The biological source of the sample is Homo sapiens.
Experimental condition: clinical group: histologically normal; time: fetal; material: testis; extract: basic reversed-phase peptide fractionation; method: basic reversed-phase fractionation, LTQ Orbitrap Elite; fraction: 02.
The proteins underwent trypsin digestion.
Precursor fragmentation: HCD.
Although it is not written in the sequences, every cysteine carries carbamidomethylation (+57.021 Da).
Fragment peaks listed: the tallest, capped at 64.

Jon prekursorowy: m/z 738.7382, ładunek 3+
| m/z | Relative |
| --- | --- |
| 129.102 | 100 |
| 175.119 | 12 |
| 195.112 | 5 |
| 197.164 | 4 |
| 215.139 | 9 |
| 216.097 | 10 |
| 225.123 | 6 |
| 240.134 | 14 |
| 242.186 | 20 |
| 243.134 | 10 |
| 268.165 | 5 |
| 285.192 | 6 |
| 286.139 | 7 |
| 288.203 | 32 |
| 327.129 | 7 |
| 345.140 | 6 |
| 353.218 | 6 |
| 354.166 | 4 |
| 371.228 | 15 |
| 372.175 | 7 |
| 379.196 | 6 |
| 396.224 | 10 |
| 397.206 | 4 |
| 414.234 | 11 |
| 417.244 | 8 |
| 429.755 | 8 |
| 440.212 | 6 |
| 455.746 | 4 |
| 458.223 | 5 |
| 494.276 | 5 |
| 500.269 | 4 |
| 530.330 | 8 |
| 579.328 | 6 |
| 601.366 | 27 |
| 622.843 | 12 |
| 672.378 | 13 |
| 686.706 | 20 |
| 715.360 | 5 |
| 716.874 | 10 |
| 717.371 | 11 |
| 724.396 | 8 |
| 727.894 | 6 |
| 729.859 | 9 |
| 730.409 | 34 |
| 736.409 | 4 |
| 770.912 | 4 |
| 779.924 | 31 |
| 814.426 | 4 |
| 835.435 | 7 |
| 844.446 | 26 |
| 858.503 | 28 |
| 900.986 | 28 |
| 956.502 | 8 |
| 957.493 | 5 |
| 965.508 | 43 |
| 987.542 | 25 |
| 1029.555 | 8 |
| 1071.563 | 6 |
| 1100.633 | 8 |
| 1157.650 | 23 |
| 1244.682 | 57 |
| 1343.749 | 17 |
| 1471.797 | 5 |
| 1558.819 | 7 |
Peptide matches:
#1 [Carbamyl]-LKELESQVSGLEKEAIELR (confident, 99%)
Formula: C95H164N26O34; Calculated mass: 2213.1903 Da; Explained intensity: 85%; Protein's organism: Homo sapiens; Observed mass: 2213.193 Da; Order taken from the database: none
Fragment matches: [(129.102, "a1"), (175.119, "y1"), (215.139, "int EL-CO"), (216.097, "int SQ"), (225.123, "int EL-H2O"), (243.134, "int EL"), (268.165, "b2-NH3"), (285.192, "b2"), (288.203, "y2"), (327.129, "int ESQ-H2O"), (345.140, "int ESQ"), (353.218, "int KEL-H2O"), (354.166, "int ELE-H2O"), (371.228, "int KEL"), (372.175, "int ELE"), (396.224, "b3-H2O"), (397.206, "b3-NH3"), (414.234, "b3"), (417.244, "y3"), (429.755, "y7^2"), (458.223, "int LESQ"), (494.276, "y8^2"), (500.269, "int KELE"), (530.330, "y4"), (579.328, "y10^2"), (601.366, "y5"), (622.843, "y11^2"), (672.378, "y12^2"), (686.706, "y18^3"), (727.894, "y13-NH3^2"), (730.409, "y6"), (736.409, "y13^2"), (770.912, "y14-H2O^2"), (779.924, "y14^2"), (835.435, "y15-H2O^2"), (844.446, "y15^2"), (858.503, "y7"), (900.986, "y16^2"), (956.502, "y17-H2O^2"), (965.508, "y17^2"), (987.542, "y8"), (1029.555, "y18^2"), (1100.633, "y9"), (1157.650, "y10"), (1244.682, "y11"), (1343.749, "y12"), (1471.797, "y13")]